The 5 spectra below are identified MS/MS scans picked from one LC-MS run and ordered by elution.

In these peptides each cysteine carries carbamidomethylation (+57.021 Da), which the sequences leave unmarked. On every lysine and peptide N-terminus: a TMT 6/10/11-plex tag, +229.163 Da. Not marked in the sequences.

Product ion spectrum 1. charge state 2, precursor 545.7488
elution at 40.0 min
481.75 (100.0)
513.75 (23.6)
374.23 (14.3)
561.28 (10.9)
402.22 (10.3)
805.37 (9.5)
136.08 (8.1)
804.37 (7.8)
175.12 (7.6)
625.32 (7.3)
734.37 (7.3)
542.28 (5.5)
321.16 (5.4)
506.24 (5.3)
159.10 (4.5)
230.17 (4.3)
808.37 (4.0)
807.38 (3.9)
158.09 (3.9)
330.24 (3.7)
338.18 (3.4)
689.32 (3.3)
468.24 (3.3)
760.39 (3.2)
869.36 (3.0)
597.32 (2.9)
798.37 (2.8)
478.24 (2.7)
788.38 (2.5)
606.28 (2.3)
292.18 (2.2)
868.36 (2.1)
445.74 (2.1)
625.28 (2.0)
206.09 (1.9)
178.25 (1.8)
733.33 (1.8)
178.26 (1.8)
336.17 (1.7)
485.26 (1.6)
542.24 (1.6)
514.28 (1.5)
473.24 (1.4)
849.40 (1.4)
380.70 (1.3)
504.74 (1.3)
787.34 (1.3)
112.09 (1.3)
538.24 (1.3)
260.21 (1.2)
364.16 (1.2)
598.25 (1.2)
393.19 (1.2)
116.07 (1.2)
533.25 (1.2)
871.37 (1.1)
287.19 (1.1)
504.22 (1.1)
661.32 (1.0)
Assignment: GDM[Oxidation]GM[Oxidation]YR, probability 99%
Matched peaks:
481.75 (100.0) unassigned
513.75 (23.6) parent-CH4SO^2
374.23 (14.3) a2
561.28 (10.9) unassigned
402.22 (10.3) b2
805.37 (9.5) unassigned
136.08 (8.1) immonium Y
804.37 (7.8) unassigned
175.12 (7.6) y1
625.32 (7.3) unassigned
734.37 (7.3) unassigned
542.28 (5.5) b4-CH4SO
321.16 (5.4) y2-NH3
506.24 (5.3) unassigned
159.10 (4.5) unassigned
230.17 (4.3) intact tag
808.37 (4.0) unassigned
807.38 (3.9) unassigned
158.09 (3.9) y1-NH3
330.24 (3.7) unassigned
338.18 (3.4) y2
689.32 (3.3) b5-CH4SO
468.24 (3.3) unassigned
760.39 (3.2) unassigned
869.36 (3.0) unassigned
597.32 (2.9) unassigned
798.37 (2.8) unassigned
478.24 (2.7) y4-CH4SO
788.38 (2.5) unassigned
606.28 (2.3) b4
292.18 (2.2) unassigned
868.36 (2.1) unassigned
445.74 (2.1) unassigned
625.28 (2.0) y5-CH4SO
206.09 (1.9) unassigned
178.25 (1.8) unassigned
733.33 (1.8) unassigned
178.26 (1.8) unassigned
336.17 (1.7) unassigned
485.26 (1.6) b3-CH4SO
542.24 (1.6) y4
514.28 (1.5) unassigned
473.24 (1.4) unassigned
849.40 (1.4) unassigned
380.70 (1.3) unassigned
504.74 (1.3) unassigned
787.34 (1.3) unassigned
112.09 (1.3) immonium R-NH3
538.24 (1.3) unassigned
260.21 (1.2) unassigned
364.16 (1.2) unassigned
598.25 (1.2) unassigned
393.19 (1.2) unassigned
116.07 (1.2) unassigned
533.25 (1.2) unassigned
871.37 (1.1) unassigned
287.19 (1.1) b1
504.22 (1.1) unassigned
661.32 (1.0) unassigned

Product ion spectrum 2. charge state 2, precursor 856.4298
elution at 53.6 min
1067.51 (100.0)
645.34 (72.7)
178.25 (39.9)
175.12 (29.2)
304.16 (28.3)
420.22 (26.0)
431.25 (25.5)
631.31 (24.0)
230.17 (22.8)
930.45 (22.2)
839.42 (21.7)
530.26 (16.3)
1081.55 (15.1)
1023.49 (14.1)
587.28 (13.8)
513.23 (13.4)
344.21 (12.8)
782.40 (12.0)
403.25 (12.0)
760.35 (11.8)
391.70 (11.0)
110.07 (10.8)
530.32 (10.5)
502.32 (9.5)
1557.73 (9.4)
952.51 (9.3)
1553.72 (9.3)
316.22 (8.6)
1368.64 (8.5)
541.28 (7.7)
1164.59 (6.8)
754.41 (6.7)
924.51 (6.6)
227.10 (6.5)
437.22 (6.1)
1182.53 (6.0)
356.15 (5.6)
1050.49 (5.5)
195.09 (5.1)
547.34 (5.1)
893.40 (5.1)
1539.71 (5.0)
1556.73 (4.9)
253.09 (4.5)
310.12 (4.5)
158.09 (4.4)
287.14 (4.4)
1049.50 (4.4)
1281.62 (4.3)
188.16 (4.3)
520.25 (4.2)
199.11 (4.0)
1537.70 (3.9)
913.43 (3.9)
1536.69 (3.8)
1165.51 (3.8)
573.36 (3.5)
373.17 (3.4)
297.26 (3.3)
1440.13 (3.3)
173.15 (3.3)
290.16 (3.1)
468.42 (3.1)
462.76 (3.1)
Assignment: NSVDHGIETPEER, probability 99%
Matched peaks:
1067.51 (100.0) y9
645.34 (72.7) b4
178.25 (39.9) unassigned
175.12 (29.2) y1
304.16 (28.3) y2
420.22 (26.0) b6^2
431.25 (25.5) b2
631.31 (24.0) y5
230.17 (22.8) intact tag
930.45 (22.2) y8
839.42 (21.7) b6
530.26 (16.3) y4
1081.55 (15.1) b8
1023.49 (14.1) unassigned
587.28 (13.8) unassigned
513.23 (13.4) y4-NH3
344.21 (12.8) b1
782.40 (12.0) b5
403.25 (12.0) a2
760.35 (11.8) y6
391.70 (11.0) unassigned
110.07 (10.8) immonium H
530.32 (10.5) b3
502.32 (9.5) a3
1557.73 (9.4) unassigned
952.51 (9.3) b7
1553.72 (9.3) unassigned
316.22 (8.6) a1
1368.64 (8.5) y12
541.28 (7.7) b8^2
1164.59 (6.8) b9-H2O
754.41 (6.7) a5
924.51 (6.6) a7
227.10 (6.5) PE internal
437.22 (6.1) y7^2
1182.53 (6.0) unassigned
356.15 (5.6) PEE internal
1050.49 (5.5) y9-NH3
195.09 (5.1) HG internal
547.34 (5.1) unassigned
893.40 (5.1) unassigned
1539.71 (5.0) unassigned
1556.73 (4.9) unassigned
253.09 (4.5) DH internal
310.12 (4.5) DHG internal
158.09 (4.4) y1-NH3
287.14 (4.4) y2-NH3
1049.50 (4.4) y9-H2O
1281.62 (4.3) y11
188.16 (4.3) unassigned
520.25 (4.2) unassigned
199.11 (4.0) TP internal
1537.70 (3.9) unassigned
913.43 (3.9) y8-NH3
1536.69 (3.8) unassigned
1165.51 (3.8) y10-NH3
573.36 (3.5) unassigned
373.17 (3.4) unassigned
297.26 (3.3) unassigned
1440.13 (3.3) unassigned
173.15 (3.3) unassigned
290.16 (3.1) unassigned
468.42 (3.1) unassigned
462.76 (3.1) unassigned

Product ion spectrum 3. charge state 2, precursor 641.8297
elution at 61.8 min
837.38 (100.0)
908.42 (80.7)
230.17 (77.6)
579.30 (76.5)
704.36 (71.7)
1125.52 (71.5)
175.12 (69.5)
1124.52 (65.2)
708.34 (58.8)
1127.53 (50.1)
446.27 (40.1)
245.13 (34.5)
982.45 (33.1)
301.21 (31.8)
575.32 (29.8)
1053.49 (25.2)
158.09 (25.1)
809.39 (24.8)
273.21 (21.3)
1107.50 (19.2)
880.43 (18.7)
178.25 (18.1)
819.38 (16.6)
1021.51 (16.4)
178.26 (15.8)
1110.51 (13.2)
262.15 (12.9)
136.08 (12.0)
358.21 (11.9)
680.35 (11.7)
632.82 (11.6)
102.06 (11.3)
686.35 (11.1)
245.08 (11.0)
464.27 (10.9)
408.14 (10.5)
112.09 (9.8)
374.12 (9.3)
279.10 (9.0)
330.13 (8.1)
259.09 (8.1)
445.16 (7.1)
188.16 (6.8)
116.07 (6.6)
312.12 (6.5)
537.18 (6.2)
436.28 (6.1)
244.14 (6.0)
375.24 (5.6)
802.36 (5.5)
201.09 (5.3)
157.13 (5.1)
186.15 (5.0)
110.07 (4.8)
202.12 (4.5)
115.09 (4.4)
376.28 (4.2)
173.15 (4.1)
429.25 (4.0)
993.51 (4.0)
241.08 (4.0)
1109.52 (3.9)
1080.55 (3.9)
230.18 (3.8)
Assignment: AYDEEALSR, probability 99%
Matched peaks:
837.38 (100.0) b5
908.42 (80.7) b6
230.17 (77.6) intact tag
579.30 (76.5) b3
704.36 (71.7) y6
1125.52 (71.5) unassigned
175.12 (69.5) y1
1124.52 (65.2) unassigned
708.34 (58.8) b4
1127.53 (50.1) unassigned
446.27 (40.1) y4
245.13 (34.5) y2-NH3
982.45 (33.1) y8
301.21 (31.8) b1
575.32 (29.8) y5
1053.49 (25.2) unassigned
158.09 (25.1) y1-NH3
809.39 (24.8) a5
273.21 (21.3) a1
1107.50 (19.2) unassigned
880.43 (18.7) a6
178.25 (18.1) unassigned
819.38 (16.6) y7
1021.51 (16.4) b7
178.26 (15.8) unassigned
1110.51 (13.2) unassigned
262.15 (12.9) y2
136.08 (12.0) immonium Y
358.21 (11.9) y3-NH3
680.35 (11.7) a4
632.82 (11.6) parent-H2O^2
102.06 (11.3) immonium E
686.35 (11.1) y6-H2O
245.08 (11.0) DE internal
464.27 (10.9) b2
408.14 (10.5) YDE internal
112.09 (9.8) immonium R-NH3
374.12 (9.3) DEE internal
279.10 (9.0) YD internal
330.13 (8.1) EEA internal
259.09 (8.1) EE internal
445.16 (7.1) DEEA internal
188.16 (6.8) unassigned
116.07 (6.6) unassigned
312.12 (6.5) EEA-H2O internal
537.18 (6.2) YDEE internal
436.28 (6.1) a2
244.14 (6.0) y2-H2O
375.24 (5.6) y3
802.36 (5.5) y7-NH3
201.09 (5.3) EA internal
157.13 (5.1) unassigned
186.15 (5.0) unassigned
110.07 (4.8) unassigned
202.12 (4.5) unassigned
115.09 (4.4) unassigned
376.28 (4.2) unassigned
173.15 (4.1) unassigned
429.25 (4.0) y4-NH3
993.51 (4.0) a7
241.08 (4.0) EE-H2O internal
1109.52 (3.9) unassigned
1080.55 (3.9) unassigned
230.18 (3.8) unassigned

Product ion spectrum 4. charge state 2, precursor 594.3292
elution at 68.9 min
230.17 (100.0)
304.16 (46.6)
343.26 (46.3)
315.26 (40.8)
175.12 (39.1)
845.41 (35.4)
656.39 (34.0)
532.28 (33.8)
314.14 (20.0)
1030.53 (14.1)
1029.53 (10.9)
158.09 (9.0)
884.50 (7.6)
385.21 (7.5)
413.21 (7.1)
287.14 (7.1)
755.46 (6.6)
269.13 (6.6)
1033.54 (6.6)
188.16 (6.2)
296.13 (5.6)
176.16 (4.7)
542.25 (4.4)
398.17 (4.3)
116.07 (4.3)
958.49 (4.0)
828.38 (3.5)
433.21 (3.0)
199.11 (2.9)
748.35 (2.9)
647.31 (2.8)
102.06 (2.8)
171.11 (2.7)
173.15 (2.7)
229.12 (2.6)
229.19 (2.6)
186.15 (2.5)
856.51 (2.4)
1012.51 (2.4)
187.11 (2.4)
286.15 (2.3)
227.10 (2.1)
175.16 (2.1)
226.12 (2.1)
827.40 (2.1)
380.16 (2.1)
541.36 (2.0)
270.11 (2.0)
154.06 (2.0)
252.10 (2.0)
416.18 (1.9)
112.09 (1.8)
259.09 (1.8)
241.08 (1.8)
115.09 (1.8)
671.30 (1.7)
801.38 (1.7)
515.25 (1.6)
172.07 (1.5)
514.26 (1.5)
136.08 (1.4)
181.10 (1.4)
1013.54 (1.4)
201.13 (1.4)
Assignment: LPTDVEER, probability 99%
Matched peaks:
230.17 (100.0) intact tag
304.16 (46.6) y2
343.26 (46.3) b1
315.26 (40.8) a1
175.12 (39.1) y1
845.41 (35.4) y7
656.39 (34.0) b4
532.28 (33.8) y4
314.14 (20.0) PTD internal
1030.53 (14.1) unassigned
1029.53 (10.9) unassigned
158.09 (9.0) y1-NH3
884.50 (7.6) b6
385.21 (7.5) unassigned
413.21 (7.1) PTDV internal
287.14 (7.1) y2-NH3
755.46 (6.6) b5
269.13 (6.6) unassigned
1033.54 (6.6) unassigned
188.16 (6.2) unassigned
296.13 (5.6) PTD-H2O internal
176.16 (4.7) unassigned
542.25 (4.4) PTDVE internal
398.17 (4.3) unassigned
116.07 (4.3) unassigned
958.49 (4.0) unassigned
828.38 (3.5) y7-NH3
433.21 (3.0) y3
199.11 (2.9) PT internal
748.35 (2.9) y6
647.31 (2.8) y5
102.06 (2.8) immonium E
171.11 (2.7) PT-CO internal
173.15 (2.7) unassigned
229.12 (2.6) VE internal
229.19 (2.6) unassigned
186.15 (2.5) unassigned
856.51 (2.4) a6
1012.51 (2.4) unassigned
187.11 (2.4) unassigned
286.15 (2.3) y2-H2O
227.10 (2.1) unassigned
175.16 (2.1) unassigned
226.12 (2.1) unassigned
827.40 (2.1) y7-H2O
380.16 (2.1) unassigned
541.36 (2.0) b3
270.11 (2.0) unassigned
154.06 (2.0) unassigned
252.10 (2.0) unassigned
416.18 (1.9) y3-NH3
112.09 (1.8) immonium R-NH3
259.09 (1.8) EE internal
241.08 (1.8) EE-H2O internal
115.09 (1.8) unassigned
671.30 (1.7) PTDVEE internal
801.38 (1.7) unassigned
515.25 (1.6) y4-NH3
172.07 (1.5) unassigned
514.26 (1.5) unassigned
136.08 (1.4) unassigned
181.10 (1.4) PT-H2O internal
1013.54 (1.4) b7
201.13 (1.4) VE-CO internal

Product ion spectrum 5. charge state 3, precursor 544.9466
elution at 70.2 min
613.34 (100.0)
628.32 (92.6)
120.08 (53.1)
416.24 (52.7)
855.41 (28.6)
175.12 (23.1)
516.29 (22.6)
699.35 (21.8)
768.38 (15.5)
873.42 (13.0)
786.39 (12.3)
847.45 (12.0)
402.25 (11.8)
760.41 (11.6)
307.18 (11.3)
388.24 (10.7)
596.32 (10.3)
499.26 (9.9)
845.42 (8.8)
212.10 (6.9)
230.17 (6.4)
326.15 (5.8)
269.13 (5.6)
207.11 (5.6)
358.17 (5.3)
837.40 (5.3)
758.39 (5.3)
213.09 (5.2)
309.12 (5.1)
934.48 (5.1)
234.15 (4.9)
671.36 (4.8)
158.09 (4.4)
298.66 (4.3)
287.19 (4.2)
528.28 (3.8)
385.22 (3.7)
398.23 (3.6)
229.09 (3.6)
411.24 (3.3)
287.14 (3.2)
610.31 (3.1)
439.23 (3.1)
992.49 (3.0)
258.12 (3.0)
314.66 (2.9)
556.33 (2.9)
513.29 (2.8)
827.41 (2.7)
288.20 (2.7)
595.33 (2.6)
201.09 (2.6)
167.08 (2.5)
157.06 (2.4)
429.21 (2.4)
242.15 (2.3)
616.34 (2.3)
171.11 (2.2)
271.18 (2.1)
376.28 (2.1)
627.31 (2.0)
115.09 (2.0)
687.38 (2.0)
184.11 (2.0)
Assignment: GEPDASSFPNGGIR, probability 99%
Matched peaks:
613.34 (100.0) y6
628.32 (92.6) b4
120.08 (53.1) immonium F
416.24 (52.7) b2
855.41 (28.6) b7-H2O
175.12 (23.1) y1
516.29 (22.6) y5
699.35 (21.8) b5
768.38 (15.5) b6-H2O
873.42 (13.0) b7
786.39 (12.3) b6
847.45 (12.0) y8
402.25 (11.8) y4
760.41 (11.6) y7
307.18 (11.3) y6^2
388.24 (10.7) a2
596.32 (10.3) y6-NH3
499.26 (9.9) y5-NH3
845.42 (8.8) a7
212.10 (6.9) PN internal
230.17 (6.4) intact tag
326.15 (5.8) PNGG internal
269.13 (5.6) PNG internal
207.11 (5.6) unassigned
358.17 (5.3) unassigned
837.40 (5.3) unassigned
758.39 (5.3) a6
213.09 (5.2) PD internal
309.12 (5.1) unassigned
934.48 (5.1) y9
234.15 (4.9) unassigned
671.36 (4.8) a5
158.09 (4.4) y1-NH3
298.66 (4.3) y6-NH3^2
287.19 (4.2) b1
528.28 (3.8) unassigned
385.22 (3.7) y4-NH3
398.23 (3.6) b2-H2O
229.09 (3.6) NGG internal
411.24 (3.3) unassigned
287.14 (3.2) unassigned
610.31 (3.1) b4-H2O
439.23 (3.1) PNGGI internal
992.49 (3.0) unassigned
258.12 (3.0) unassigned
314.66 (2.9) unassigned
556.33 (2.9) unassigned
513.29 (2.8) b3
827.41 (2.7) unassigned
288.20 (2.7) y2
595.33 (2.6) unassigned
201.09 (2.6) unassigned
167.08 (2.5) unassigned
157.06 (2.4) unassigned
429.21 (2.4) unassigned
242.15 (2.3) unassigned
616.34 (2.3) unassigned
171.11 (2.2) GI internal
271.18 (2.1) y2-NH3
376.28 (2.1) unassigned
627.31 (2.0) unassigned
115.09 (2.0) unassigned
687.38 (2.0) unassigned
184.11 (2.0) PN-CO internal

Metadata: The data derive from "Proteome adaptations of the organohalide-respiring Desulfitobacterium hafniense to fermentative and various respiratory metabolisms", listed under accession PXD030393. The sample analysed here came from Desulfitobacterium hafniense DCB-2. The sample: strain: DCB-2; material: cells; extract: OFF-Gel peptide fraction; fraction: 01. Proteins were cut into peptides with trypsin. Measured on Orbitrap Fusion Lumos (HCD).